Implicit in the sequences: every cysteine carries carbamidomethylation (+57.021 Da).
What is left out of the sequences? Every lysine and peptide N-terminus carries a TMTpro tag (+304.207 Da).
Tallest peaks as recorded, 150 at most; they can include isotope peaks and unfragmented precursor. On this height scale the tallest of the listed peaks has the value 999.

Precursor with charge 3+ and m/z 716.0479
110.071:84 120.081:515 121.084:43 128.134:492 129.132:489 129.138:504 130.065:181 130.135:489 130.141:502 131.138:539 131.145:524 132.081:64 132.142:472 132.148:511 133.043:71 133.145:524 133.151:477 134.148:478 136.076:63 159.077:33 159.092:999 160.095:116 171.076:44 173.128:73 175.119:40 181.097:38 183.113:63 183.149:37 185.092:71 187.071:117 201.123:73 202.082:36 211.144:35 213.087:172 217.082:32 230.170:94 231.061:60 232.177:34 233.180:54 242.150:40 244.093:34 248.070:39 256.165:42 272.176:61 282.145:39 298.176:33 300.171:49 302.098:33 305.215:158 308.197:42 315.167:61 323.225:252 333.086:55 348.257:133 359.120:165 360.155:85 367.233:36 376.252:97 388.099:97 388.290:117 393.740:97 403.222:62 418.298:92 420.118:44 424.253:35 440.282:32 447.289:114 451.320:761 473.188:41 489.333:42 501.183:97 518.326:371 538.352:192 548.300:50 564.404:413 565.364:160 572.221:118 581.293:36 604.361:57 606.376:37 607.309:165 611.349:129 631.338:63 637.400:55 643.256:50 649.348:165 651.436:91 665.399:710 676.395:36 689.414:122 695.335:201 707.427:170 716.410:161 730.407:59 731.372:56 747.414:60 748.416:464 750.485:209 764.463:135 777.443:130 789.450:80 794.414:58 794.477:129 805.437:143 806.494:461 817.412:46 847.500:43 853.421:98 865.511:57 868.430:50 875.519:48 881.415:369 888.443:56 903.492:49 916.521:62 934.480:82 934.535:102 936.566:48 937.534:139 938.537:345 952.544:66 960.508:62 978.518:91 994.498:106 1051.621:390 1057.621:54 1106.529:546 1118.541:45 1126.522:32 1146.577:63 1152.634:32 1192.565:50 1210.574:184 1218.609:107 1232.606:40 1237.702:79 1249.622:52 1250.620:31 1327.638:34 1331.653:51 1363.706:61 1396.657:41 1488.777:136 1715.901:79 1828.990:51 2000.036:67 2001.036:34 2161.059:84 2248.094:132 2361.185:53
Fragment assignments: 451.320 -> y1 +K, 564.404 -> y2 +L, 750.485 -> y3 +W, 936.566 -> y4 +W, 1152.634 -> y6 +SE, 581.293 -> b2 +M[Oxidation]E, 695.335 -> b3 +N, 881.415 -> b4 +W, 994.498 -> b5 +L, 1210.574 -> b7 +SE, 1396.657 -> b8 +W, 367.233 -> y3-NH3 2+, 631.338 -> b3-CH4SO, 817.412 -> b4-CH4SO, 1146.577 -> b7-CH4SO, 1192.565 -> b7-H2O, 424.253 -> a1, 853.421 -> a4, 159.092 -> Imm-W, 305.215 -> cleaved tag, 128.134 -> reporter ion, 129.132 -> reporter ion, 129.138 -> reporter ion, 130.135 -> reporter ion, 130.141 -> reporter ion, 131.138 -> reporter ion, 131.145 -> reporter ion, 132.142 -> reporter ion, 132.148 -> reporter ion, 133.145 -> reporter ion, 133.151 -> reporter ion, 134.148 -> reporter ion, 160.095 -> Imm-W iso1
Hits: {"M[Oxidation]ENWLSEWWLK": 0.99}
Calculated mass: 2145.1214 Da | Intensity explained: 45% | Bond coverage: 8 of 10 | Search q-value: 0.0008 | Protein: Carnitine O-acetyltransferase (Crat, Q704S8) | Protein positions: 94-104 | Species: Rattus norvegicus | Measured neutral mass: 2145.122 Da | Order not shown by the fragments: M1-E2, S6-E7

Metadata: Source organism: Rattus norvegicus. Conditions of this sample: material: hippocampus; time: aged (70 weeks old at start); tmt mix: ethanol gavage and water gavage rats; fraction: 5. Peptides were produced with trypsin as the protease. The spectra were recorded on Q Exactive HF.